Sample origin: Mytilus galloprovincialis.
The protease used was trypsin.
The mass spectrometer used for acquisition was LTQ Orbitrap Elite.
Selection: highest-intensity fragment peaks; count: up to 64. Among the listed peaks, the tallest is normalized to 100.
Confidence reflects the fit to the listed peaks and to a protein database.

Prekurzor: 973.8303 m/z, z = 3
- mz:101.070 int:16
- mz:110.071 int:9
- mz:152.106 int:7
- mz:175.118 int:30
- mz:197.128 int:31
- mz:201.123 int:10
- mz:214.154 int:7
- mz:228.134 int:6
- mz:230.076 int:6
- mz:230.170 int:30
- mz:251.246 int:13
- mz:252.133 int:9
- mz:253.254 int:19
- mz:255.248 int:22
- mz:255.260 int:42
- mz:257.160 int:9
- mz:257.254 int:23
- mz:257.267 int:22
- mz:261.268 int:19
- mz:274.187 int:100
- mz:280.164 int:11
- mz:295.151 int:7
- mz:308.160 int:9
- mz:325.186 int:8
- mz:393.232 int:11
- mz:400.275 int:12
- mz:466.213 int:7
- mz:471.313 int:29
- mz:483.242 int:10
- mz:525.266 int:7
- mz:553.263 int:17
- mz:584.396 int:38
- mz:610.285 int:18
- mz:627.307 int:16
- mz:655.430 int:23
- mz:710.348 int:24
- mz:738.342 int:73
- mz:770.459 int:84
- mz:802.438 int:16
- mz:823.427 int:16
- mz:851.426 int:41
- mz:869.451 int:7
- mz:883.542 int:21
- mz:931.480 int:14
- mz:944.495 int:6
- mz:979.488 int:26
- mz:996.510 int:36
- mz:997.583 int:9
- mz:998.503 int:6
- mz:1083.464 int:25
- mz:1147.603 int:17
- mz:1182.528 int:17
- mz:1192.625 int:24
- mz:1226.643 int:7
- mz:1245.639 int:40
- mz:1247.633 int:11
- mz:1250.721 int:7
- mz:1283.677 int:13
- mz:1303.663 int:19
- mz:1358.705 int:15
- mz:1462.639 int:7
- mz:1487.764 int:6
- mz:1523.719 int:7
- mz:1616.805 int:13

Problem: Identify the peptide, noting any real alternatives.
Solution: [TMT6plex]-GIALADLNNDGLLDIVNGNWEGNHR [0.99]

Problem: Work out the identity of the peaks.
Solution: 770.459 [b6], 584.396 [b4], 230.170 [cleaved tag], 175.118 [y1], 471.313 [b3], 1083.464 [y9], 655.430 [b5], 883.542 [b7], 1182.528 [y10], 1283.677 [b11], 400.275 [b2], 483.242 [y4], 997.583 [b8], 110.071 [Imm-H], 1226.643 [b10], 466.213 [y4-NH3], 295.151 [y2-NH3], 1523.719 [y13]